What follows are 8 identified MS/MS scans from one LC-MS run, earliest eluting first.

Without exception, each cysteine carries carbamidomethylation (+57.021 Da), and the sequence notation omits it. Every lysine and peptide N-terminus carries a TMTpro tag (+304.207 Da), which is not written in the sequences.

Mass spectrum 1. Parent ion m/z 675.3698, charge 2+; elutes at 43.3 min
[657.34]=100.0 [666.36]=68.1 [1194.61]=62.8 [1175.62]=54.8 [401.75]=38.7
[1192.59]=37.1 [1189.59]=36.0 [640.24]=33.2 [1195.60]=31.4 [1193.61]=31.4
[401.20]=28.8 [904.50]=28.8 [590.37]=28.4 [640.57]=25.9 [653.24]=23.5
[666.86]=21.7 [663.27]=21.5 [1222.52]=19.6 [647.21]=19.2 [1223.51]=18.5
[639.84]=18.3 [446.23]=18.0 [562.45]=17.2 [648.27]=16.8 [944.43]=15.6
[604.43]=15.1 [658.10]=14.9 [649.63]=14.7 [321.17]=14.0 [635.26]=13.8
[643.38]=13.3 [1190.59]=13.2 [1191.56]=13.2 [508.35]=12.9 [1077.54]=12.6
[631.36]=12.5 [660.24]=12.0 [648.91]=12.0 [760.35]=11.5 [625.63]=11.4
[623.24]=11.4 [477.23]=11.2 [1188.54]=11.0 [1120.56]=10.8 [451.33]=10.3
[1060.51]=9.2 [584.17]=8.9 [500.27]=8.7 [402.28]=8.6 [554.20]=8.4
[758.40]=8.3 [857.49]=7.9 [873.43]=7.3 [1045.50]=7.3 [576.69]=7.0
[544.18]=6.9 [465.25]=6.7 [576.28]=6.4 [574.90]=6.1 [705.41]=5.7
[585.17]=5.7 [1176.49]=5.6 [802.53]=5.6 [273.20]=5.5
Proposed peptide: TAIAGGEGVDR
Reliability: 99%
PTMs: only the fixed ones | Matched intensity: 24% | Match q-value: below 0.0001 | Observed mass: 1348.725 Da
Assigned peaks: 446.23: y4+; 760.35: y8+; 873.43: y9+; 944.43: y10+; 477.23: b2+; 590.37: b3+; 904.50: b7+; 1060.51: b9+; 1175.62: b10+; 273.20: y2-NH3+; 643.38: b4-H2O+; 562.45: a3+; 666.36: parent-H2O++; 1176.49: b10+ isotope

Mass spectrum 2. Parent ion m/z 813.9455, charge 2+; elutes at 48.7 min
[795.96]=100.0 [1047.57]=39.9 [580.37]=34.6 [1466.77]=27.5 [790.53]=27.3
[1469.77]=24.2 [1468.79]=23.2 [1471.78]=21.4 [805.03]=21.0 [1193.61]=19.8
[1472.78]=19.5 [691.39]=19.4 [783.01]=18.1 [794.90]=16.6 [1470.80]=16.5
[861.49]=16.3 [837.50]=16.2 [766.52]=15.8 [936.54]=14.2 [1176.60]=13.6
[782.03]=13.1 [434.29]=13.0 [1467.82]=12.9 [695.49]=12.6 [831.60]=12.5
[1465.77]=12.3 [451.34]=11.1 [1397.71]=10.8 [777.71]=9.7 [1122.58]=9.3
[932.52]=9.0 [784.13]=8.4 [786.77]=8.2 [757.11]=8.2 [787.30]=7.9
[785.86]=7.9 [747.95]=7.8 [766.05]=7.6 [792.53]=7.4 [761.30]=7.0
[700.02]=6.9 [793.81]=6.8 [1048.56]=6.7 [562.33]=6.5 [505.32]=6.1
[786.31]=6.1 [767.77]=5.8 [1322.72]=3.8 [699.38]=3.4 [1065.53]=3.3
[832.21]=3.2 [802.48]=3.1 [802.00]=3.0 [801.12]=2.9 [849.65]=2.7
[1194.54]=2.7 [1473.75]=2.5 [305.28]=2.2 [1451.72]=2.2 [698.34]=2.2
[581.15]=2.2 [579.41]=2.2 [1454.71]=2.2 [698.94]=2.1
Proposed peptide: EAGEVAADEK
Reliability: 99%
PTMs: only the fixed ones | Matched intensity: 39% | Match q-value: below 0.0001 | Observed mass: 1625.876 Da
Assigned peaks: 451.34: y1+; 580.37: y2+; 695.49: y3+; 766.52: y4+; 837.50: y5+; 936.54: y6+; 1065.53: y7+; 1122.58: y8+; 1193.61: y9+; 434.29: b1+; 505.32: b2+; 562.33: b3+; 691.39: b4+; 790.53: b5+; 861.49: b6+; 932.52: b7+; 1047.57: b8+; 1176.60: b9+; 805.03: parent-H2O++; 1194.54: y9+ isotope

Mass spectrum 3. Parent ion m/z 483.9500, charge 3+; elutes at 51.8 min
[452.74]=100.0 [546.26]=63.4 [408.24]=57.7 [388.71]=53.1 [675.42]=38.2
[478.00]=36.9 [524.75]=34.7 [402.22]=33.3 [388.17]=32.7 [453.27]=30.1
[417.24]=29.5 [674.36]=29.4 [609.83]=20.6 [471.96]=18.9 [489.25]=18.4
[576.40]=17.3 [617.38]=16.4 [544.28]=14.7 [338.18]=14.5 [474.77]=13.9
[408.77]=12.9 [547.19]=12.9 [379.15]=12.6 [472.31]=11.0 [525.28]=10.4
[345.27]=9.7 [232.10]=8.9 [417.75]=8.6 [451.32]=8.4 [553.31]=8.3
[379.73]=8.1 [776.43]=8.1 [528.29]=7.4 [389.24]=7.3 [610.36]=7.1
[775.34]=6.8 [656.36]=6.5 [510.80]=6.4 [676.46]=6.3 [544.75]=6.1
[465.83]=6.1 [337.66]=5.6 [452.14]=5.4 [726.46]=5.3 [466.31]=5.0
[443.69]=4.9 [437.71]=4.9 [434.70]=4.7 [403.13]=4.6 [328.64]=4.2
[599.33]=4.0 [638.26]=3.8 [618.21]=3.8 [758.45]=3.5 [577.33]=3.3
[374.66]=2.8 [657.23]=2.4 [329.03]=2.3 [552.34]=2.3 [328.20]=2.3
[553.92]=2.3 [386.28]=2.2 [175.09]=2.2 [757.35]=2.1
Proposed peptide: TAVVTGAGSGIGR
Reliability: 99%
PTMs: only the fixed ones | Matched intensity: 72% | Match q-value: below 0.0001 | Observed mass: 1448.828 Da
Assigned peaks: 175.09: y1+; 232.10: y2+; 345.27: y3+; 402.22: y4+; 489.25: y5+; 546.26: y6+; 617.38: y7+; 674.36: y8+; 337.66: y8++; 775.34: y9+; 388.17: y9++; 437.71: y10++; 576.40: b3+; 675.42: b4+; 776.43: b5+; 417.24: b6++; 452.74: b7++; 524.75: b9++; 553.31: b10++; 609.83: b11++; 328.20: y3-NH3+; 528.29: y6-H2O+; 599.33: y7-H2O+; 656.36: y8-H2O+; 757.35: y9-H2O+; 379.15: y9-H2O++; 408.24: b6-H2O++; 544.28: b10-H2O++; 472.31: b8-H2O++ or y5-NH3+; 478.00: parent-H2O+++; 403.13: y4+ isotope; 547.19: y6+ isotope; 577.33: b3+ isotope; 618.21: y7+ isotope; 657.23: y8-H2O+ isotope; 676.46: b4+ isotope

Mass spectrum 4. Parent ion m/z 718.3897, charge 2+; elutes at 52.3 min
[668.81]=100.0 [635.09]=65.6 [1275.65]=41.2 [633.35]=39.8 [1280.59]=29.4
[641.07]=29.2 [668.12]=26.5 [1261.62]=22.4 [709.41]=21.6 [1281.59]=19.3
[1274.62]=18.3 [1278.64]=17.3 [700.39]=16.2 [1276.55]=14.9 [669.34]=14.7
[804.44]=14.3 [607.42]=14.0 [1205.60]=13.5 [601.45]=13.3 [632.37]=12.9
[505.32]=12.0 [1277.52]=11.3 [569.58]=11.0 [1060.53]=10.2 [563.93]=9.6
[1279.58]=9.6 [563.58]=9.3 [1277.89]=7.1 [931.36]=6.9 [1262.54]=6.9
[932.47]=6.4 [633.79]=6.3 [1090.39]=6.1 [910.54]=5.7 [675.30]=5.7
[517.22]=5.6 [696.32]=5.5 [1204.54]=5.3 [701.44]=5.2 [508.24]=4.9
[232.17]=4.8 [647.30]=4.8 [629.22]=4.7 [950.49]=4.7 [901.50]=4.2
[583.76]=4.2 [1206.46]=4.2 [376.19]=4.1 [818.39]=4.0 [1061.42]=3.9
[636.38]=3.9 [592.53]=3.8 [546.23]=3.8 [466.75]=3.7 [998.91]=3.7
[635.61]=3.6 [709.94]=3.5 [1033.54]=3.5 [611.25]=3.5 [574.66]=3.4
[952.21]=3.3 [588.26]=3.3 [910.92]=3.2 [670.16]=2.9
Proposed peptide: AELGEQTLDR
Reliability: 90%
PTMs: only the fixed ones | Matched intensity: 16% | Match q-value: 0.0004 | Observed mass: 1434.765 Da
Assigned peaks: 632.37: y5+; 818.39: y7+; 1060.53: y9+; 376.19: b1+; 505.32: b2+; 675.30: b4+; 804.44: b5+; 932.47: b6+; 1033.54: b7+; 1261.62: b9+; 709.41: parent-H2O++; 1061.42: y9+ isotope; 1262.54: b9+ isotope

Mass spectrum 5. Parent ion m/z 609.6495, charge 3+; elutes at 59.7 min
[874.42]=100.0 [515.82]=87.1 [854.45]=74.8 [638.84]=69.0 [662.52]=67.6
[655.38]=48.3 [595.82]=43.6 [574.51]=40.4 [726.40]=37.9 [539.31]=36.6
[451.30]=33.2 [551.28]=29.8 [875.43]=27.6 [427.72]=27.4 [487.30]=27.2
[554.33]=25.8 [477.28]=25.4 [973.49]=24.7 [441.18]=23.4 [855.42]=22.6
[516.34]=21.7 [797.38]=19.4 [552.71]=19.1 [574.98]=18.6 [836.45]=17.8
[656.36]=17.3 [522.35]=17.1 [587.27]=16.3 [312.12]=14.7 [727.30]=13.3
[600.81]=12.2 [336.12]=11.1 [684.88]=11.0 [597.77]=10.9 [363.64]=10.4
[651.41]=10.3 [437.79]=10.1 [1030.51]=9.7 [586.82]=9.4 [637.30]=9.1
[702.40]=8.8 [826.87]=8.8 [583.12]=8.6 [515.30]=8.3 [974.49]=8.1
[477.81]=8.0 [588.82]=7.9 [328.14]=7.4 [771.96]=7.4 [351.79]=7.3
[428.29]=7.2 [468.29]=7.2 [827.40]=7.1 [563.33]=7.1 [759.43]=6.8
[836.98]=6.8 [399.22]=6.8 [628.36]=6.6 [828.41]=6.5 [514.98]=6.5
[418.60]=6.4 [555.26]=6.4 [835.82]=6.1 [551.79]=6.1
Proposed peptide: AYYGDVGAATLEHR
Reliability: 99%
PTMs: only the fixed ones | Matched intensity: 61% | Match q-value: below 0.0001 | Observed mass: 1825.927 Da
Assigned peaks: 312.12: y2+; 441.18: y3+; 554.33: y4+; 655.38: y5+; 328.14: y5++; 726.40: y6+; 363.64: y6++; 797.38: y7+; 399.22: y7++; 854.45: y8+; 427.72: y8++; 477.28: y9++; 563.33: y11++; 539.31: b2+; 702.40: b3+; 759.43: b4+; 874.42: b5+; 973.49: b6+; 1030.51: b7+; 515.82: b7++; 551.28: b8++; 587.27: b9++; 826.87: b13++; 836.45: y8-H2O+; 468.29: y9-H2O++; 628.36: b10-H2O++; 684.88: b11-H2O++; 637.30: b10++ or y5-H2O+; 555.26: y4+ isotope; 656.36: y5+ isotope; 727.30: y6+ isotope; 855.42: y8+ isotope; 875.43: b5+ isotope; 974.49: b6+ isotope

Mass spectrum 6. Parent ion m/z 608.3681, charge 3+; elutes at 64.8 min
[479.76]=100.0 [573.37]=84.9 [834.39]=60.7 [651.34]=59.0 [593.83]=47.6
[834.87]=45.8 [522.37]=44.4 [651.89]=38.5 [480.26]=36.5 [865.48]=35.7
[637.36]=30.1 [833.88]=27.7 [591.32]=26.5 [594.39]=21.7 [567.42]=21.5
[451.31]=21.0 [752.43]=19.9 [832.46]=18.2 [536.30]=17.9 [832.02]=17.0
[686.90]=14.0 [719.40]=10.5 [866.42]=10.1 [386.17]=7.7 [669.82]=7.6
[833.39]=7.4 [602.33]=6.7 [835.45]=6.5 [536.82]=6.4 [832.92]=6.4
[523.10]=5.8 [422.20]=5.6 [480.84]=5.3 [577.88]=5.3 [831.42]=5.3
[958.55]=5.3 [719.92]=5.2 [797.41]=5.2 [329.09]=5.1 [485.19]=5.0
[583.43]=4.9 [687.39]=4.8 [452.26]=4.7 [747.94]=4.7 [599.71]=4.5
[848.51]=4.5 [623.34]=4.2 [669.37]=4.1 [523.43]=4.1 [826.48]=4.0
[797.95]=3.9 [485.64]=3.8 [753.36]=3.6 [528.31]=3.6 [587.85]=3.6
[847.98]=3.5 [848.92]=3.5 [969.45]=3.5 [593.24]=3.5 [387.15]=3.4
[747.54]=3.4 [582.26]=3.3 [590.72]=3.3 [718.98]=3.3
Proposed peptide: RVIAVDIDDAK
Reliability: 99%
PTMs: only the fixed ones | Matched intensity: 41% | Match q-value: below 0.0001 | Observed mass: 1822.082 Da
Assigned peaks: 451.31: y1+; 522.37: y2+; 637.36: y3+; 752.43: y4+; 865.48: y5+; 958.55: b6+; 479.76: b6++; 536.30: b7++; 593.83: b8++; 651.34: b9++; 686.90: b10++; 452.26: y1+ isotope; 753.36: y4+ isotope; 866.42: y5+ isotope

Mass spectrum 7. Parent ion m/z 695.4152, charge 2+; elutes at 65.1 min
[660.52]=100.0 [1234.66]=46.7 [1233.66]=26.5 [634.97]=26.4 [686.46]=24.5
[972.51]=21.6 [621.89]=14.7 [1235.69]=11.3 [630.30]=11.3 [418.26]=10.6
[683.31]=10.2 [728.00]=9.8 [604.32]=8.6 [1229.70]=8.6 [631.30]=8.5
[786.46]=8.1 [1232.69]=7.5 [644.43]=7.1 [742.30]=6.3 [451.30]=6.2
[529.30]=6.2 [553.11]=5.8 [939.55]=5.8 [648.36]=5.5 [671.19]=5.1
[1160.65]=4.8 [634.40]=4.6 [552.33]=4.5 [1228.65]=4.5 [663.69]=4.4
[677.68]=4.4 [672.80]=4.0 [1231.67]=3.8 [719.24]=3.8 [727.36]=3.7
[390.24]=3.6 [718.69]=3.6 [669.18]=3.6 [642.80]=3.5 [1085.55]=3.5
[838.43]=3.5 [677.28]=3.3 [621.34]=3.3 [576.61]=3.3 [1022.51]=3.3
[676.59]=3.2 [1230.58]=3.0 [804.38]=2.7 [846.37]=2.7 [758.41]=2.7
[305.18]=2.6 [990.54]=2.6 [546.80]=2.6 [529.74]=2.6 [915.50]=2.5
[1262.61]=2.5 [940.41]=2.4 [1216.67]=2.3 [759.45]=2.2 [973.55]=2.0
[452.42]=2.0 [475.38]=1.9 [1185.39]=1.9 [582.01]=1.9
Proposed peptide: IGESFTK
Reliability: 90%
PTMs: only the fixed ones | Matched intensity: 21% | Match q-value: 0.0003 | Observed mass: 1388.816 Da
Assigned peaks: 451.30: y1+; 552.33: y2+; 786.46: y4+; 915.50: y5+; 972.51: y6+; 418.26: b1+; 475.38: b2+; 604.32: b3+; 838.43: b5+; 939.55: b6+; 390.24: a1+; 686.46: parent-H2O++; 452.42: y1+ isotope; 940.41: b6+ isotope; 973.55: y6+ isotope

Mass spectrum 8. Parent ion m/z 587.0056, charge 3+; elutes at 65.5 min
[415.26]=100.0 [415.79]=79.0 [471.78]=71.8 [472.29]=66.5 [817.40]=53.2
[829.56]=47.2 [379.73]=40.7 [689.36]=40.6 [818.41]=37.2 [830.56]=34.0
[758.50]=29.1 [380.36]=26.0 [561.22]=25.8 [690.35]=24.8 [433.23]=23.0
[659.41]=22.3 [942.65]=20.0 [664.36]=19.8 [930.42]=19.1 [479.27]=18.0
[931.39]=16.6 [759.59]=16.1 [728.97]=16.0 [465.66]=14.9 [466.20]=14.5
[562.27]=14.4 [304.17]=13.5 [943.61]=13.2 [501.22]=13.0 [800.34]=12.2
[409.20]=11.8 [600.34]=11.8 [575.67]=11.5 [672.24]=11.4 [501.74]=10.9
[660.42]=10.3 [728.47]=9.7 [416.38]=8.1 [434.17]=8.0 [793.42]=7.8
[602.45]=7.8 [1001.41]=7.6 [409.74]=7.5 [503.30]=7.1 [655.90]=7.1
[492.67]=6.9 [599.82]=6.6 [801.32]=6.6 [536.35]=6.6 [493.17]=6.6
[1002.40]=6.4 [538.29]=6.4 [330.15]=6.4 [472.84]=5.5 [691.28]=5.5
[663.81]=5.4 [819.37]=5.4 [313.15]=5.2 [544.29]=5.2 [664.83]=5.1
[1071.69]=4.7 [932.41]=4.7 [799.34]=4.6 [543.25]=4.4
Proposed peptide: VVVGVAIQQQEER
Reliability: 99%
PTMs: only the fixed ones | Matched intensity: 59% | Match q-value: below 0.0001 | Observed mass: 1757.995 Da
Assigned peaks: 304.17: y2+; 433.23: y3+; 561.22: y4+; 689.36: y5+; 817.40: y6+; 409.20: y6++; 930.42: y7+; 465.66: y7++; 1001.41: y8+; 501.22: y8++; 503.30: b2+; 602.45: b3+; 659.41: b4+; 758.50: b5+; 379.73: b5++; 829.56: b6+; 415.26: b6++; 942.65: b7+; 471.78: b7++; 600.34: b9++; 664.36: b10++; 728.47: b11++; 543.25: y4-H2O+; 544.29: y4-NH3+; 672.24: y5-NH3+; 799.34: y6-H2O+; 800.34: y6-NH3+; 434.17: y3+ isotope; 660.42: b4+ isotope; 759.59: b5+ isotope; 801.32: y6-NH3+ isotope; 943.61: b7+ isotope

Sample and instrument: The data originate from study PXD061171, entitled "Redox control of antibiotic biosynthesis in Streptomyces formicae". The origin of the sample is Streptomyces formicae. Conditions of this sample: material: whole-cell biomass; medium: SFM agar; time: 5 days growth. Peptides were produced with trypsin as the protease. Fragmentation by CID; spectra measured on Orbitrap Eclipse. Fragment masses are of low resolution, good to about 0.5 m/z.